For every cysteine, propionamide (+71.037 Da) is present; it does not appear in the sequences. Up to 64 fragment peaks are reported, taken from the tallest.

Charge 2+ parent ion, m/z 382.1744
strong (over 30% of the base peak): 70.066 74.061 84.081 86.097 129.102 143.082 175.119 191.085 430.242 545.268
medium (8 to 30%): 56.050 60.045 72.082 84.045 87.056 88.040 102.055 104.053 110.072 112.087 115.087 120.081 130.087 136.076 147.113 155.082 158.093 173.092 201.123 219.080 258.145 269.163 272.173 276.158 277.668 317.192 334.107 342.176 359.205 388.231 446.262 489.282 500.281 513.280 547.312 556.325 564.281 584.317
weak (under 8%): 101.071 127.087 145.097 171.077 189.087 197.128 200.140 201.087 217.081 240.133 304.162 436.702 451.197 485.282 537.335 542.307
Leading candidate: SMDAPSR
Posterior probability: 0.90
Modifications: none | Chemical formula: C29H50N10O12S | Mass error: +1.6 ppm | Backbone bonds with an ion: 4 of 6 | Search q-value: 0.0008 | From protein: U2 snRNP-associated SURP motif-containing protein (U2SURP, O15042) | Location: 244-250 | Species: Homo sapiens | Residues the ladder does not order: S1-M2, P5-S6
Peak annotations:
  60.045 a1
  70.066 P immonium
  88.040 D immonium
  104.053 M immonium
  112.087 R-17 immonium
  158.093 y1-17
  175.119 y1
  191.085 a2
  219.080 b2
  334.107 b3
  342.176 y3-17
  359.205 y3
  430.242 y4
  545.268 y5

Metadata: Sample source (organism): Homo sapiens. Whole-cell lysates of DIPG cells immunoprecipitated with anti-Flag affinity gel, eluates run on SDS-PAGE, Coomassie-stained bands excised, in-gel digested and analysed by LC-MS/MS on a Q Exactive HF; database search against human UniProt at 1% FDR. The sample: material: anti-Flag immunoprecipitate from whole-cell lysate; extract: Flag affinity pull-down, SDS-PAGE gel bands. Protein digestion was performed with trypsin. Acquisition details: instrument Q Exactive HF, fragmentation HCD.